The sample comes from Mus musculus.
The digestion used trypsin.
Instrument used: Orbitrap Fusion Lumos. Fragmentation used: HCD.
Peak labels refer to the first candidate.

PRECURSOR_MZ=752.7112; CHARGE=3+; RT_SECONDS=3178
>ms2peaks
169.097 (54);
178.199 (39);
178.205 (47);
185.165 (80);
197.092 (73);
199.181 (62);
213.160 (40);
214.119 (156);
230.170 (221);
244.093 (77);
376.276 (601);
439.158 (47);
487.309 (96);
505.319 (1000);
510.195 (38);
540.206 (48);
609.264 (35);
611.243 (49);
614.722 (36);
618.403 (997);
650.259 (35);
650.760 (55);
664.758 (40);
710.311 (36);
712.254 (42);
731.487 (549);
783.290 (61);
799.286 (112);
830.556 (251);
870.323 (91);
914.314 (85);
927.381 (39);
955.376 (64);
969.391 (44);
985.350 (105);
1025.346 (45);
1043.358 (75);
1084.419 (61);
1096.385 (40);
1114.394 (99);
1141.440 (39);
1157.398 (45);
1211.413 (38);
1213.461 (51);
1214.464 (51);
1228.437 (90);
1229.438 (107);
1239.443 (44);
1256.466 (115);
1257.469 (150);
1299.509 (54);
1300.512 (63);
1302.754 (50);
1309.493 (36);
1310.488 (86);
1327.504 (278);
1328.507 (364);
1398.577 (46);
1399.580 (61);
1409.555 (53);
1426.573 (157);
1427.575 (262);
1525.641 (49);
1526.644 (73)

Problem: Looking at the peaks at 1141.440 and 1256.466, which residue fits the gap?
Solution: Delta = 115.026; match: aspartate (D) (residue mass 115.027).

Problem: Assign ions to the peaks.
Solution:
y1 +K[TMT6plex] 376.276
y2 +E 505.319
y3 +L 618.403
y4 +I 731.487
y5 +V 830.556
b2 +VN 214.119
b9 955.376
b11 +GE 1141.440
b12 +D 1256.466
b13 +A 1327.504
b14 +V 1426.573
b15 +V 1525.641
y2-H2O 487.309
b2-NH3 197.092
b12-NH3 1239.443
b13-H2O 1309.493
b13-NH3 1310.488
b14-NH3 1409.555
a9 927.381
a13 1299.509
a14 1398.577
int(VI-CO) 185.165
int(VI) 213.160
int(NE) 244.093
int(HGED) 439.158
whole tag 230.170
b12 iso1 1257.469
a13 iso1 1300.512
b13 iso1 1328.507
a14 iso1 1399.580
b14 iso1 1427.575
b15 iso1 1526.644

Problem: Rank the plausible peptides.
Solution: VNEDSGDTHGEDAVVILEK[TMT6plex] [very strong, 99%]

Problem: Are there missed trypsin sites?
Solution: No site was missed.